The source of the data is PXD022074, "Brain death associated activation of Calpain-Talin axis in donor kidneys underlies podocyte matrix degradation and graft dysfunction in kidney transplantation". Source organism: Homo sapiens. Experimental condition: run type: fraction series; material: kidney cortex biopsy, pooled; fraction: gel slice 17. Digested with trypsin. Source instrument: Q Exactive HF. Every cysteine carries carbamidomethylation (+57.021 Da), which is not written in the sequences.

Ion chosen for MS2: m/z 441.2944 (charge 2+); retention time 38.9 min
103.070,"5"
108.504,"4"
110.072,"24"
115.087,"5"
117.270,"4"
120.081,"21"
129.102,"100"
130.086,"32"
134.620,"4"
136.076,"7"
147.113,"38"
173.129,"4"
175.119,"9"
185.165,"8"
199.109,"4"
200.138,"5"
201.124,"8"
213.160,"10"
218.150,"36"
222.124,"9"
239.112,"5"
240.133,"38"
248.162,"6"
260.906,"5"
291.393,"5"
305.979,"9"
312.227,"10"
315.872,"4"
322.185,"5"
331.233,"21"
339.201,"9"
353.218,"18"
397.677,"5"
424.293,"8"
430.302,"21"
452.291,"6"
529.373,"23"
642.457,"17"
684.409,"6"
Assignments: 129.10 -> y1-H2O | 130.09 -> y1-NH3 | 147.11 -> y1 | 185.17 -> IV-CO internal | 200.14 -> y2-H2O | 201.12 -> y2-NH3 | 213.16 -> IV internal | 218.15 -> y2 | 222.12 -> b2-H2O | 240.13 -> b2 | 312.23 -> IVV internal | 331.23 -> y3 | 353.22 -> b3 | 424.29 -> a4 | 430.30 -> y4 | 452.29 -> b4 | 529.37 -> y5 | 642.46 -> y6
Candidate: [Gln->pyro-Glu]-QKIVVIAK
Posterior probability: 99%
Monoisotopic mass: 880.5746 Da
Precursor error: -0.4 ppm
Bond coverage: 6 of 7
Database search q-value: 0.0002
Organism: Homo sapiens
Precursor neutral mass: 880.574 Da
Order taken from the database: Q1-K2